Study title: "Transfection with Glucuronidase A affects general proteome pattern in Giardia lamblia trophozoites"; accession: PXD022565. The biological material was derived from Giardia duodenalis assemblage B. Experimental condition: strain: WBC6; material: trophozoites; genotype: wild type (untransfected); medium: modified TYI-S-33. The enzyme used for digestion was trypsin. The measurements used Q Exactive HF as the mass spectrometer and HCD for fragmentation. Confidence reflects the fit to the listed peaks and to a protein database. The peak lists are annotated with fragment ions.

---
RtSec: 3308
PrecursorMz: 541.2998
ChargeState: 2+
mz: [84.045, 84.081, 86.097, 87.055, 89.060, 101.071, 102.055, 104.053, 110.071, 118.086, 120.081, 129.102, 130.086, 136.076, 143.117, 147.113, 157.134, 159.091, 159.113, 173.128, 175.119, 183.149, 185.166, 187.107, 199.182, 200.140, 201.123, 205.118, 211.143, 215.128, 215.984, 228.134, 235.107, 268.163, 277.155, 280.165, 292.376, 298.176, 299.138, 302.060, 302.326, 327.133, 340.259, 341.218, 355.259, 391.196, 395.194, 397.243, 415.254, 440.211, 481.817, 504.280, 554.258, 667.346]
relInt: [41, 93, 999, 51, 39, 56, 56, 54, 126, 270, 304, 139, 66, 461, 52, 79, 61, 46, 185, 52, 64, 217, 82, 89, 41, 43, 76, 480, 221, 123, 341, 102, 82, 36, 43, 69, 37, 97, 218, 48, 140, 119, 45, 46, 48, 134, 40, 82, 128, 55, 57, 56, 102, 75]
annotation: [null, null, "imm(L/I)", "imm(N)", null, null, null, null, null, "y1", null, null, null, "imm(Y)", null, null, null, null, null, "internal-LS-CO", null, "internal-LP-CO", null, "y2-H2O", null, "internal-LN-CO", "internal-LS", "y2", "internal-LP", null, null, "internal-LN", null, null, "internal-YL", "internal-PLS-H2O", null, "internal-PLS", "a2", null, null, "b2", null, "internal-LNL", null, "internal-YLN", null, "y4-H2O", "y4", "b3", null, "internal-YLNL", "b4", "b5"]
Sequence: YYLNLPLSV
Conf.: 75%
Competing matches: YYLNIPLSV (confidence 25%)
Leucine and isoleucine cannot be told apart here.
Measured neutral mass: 1080.585 Da